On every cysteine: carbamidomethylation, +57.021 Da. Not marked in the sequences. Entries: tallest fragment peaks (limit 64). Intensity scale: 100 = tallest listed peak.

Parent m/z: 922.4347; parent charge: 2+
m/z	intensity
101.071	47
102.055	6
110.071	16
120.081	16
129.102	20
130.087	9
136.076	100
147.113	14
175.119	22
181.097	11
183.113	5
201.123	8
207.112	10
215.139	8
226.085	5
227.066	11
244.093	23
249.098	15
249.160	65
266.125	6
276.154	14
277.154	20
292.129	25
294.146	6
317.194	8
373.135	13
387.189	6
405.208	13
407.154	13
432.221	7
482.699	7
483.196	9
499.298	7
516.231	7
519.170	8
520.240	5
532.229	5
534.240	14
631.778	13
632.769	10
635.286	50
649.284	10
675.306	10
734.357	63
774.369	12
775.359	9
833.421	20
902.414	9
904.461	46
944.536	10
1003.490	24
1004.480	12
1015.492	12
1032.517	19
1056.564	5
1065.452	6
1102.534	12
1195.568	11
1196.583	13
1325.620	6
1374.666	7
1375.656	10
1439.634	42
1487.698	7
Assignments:
  101.071 imm Q
  102.055 imm E
  129.102 y1-H2O
  130.087 y1-NH3
  136.076 imm Y
  147.113 y1
  183.113 internal-VT-H2O
  201.123 internal-VT
  244.093 internal-QD
  249.160 a2
  276.154 y2
  277.154 b2
  292.129 internal-YQ
  373.135 internal-QDE
  387.189 y3-H2O
  405.208 b3
  407.154 internal-YQD
  516.231 y4-H2O
  520.240 b4
  534.240 y4
  635.286 y5
  649.284 b5
  734.357 y6
  775.359 y13-H2O²⁺
  833.421 y7
  904.461 y8
  1015.492 y9-NH3
  1032.517 y9
  1195.568 y10
  1439.634 y12
Leading candidate: LYQDEYQAVVTEEEK, confident, 99%
Chemical formula: C81H122N18O31
Error: +1.4 ppm
Intensity explained: 67%
Bonds covered: 12 of 14
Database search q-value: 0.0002
Protein: Hypoxia up-regulated protein 1 (hyou1, Q7ZUW2)
Protein's organism: Danio rerio
Residues the ladder does not order: L1-Y2

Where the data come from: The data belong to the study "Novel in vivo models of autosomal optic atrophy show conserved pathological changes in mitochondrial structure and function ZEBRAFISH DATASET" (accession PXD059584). The sample comes from Danio rerio. Conditions of this sample: material: larval heads. The proteins underwent trypsin digestion. Measured on Q Exactive. These are deconvoluted peaks, so an ion of higher charge, the precursor included, can appear at its 1+ m/z.